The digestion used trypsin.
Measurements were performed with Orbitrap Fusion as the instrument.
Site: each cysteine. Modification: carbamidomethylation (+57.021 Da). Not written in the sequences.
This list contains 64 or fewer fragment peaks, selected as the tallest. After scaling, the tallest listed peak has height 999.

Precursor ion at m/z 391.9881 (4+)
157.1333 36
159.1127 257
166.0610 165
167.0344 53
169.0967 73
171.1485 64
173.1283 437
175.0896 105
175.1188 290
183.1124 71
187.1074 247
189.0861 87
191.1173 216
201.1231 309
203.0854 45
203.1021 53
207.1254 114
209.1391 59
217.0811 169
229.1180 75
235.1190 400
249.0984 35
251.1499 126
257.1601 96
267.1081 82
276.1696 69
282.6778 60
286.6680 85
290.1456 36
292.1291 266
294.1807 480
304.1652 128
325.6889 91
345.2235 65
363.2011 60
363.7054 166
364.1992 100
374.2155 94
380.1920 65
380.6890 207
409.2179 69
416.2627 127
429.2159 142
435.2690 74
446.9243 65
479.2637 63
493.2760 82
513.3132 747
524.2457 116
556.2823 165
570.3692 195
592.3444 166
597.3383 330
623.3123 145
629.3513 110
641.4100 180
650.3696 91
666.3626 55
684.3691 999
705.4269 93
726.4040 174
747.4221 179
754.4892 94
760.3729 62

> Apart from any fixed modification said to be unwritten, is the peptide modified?
No, there is none to report.

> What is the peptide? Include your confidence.
LLHEVILPHPAVAR
Est. probability: 99%
Close rivals: none close

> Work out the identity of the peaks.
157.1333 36 ?
159.1127 257 ?
166.0610 165 ?
167.0344 53 ?
169.0967 73 ?
171.1485 64 ?
173.1283 437 ?
175.0896 105 ?
175.1188 290 y1+
183.1124 71 ?
187.1074 247 ?
189.0861 87 ?
191.1173 216 ?
201.1231 309 ?
203.0854 45 ?
203.1021 53 ?
207.1254 114 ?
209.1391 59 ?
217.0811 169 ?
229.1180 75 ?
235.1190 400 ?
249.0984 35 ?
251.1499 126 ?
257.1601 96 y5++
267.1081 82 ?
276.1696 69 ?
282.6778 60 ?
286.6680 85 ?
290.1456 36 ?
292.1291 266 ?
294.1807 480 ?
304.1652 128 ?
325.6889 91 y6++
345.2235 65 y3+
363.2011 60 ?
363.7054 166 ?
364.1992 100 ?
374.2155 94 y7++
380.1920 65 int(LHE)
380.6890 207 ?
409.2179 69 ?
416.2627 127 y4+
429.2159 142 ?
435.2690 74 ?
446.9243 65 y12+++
479.2637 63 ?
493.2760 82 b4+
513.3132 747 y5+
524.2457 116 ?
556.2823 165 ?
570.3692 195 ?
592.3444 166 b5+
597.3383 330 ?
623.3123 145 ?
629.3513 110 ?
641.4100 180 ?
650.3696 91 y6+
666.3626 55 ?
684.3691 999 ?
705.4269 93 b6+
726.4040 174 ?
747.4221 179 y7+
754.4892 94 ?
760.3729 62 ?

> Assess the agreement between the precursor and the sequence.
Compared with the calculated m/z (391.9885), the error amounts to -1.0 ppm.

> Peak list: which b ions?
b4, b5 and b6.

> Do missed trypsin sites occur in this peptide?
No.

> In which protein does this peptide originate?
Transcriptional regulator, AsnC family (SPO1425, Q5LTI9, Ruegeria pomeroyi), residues 120 to 133.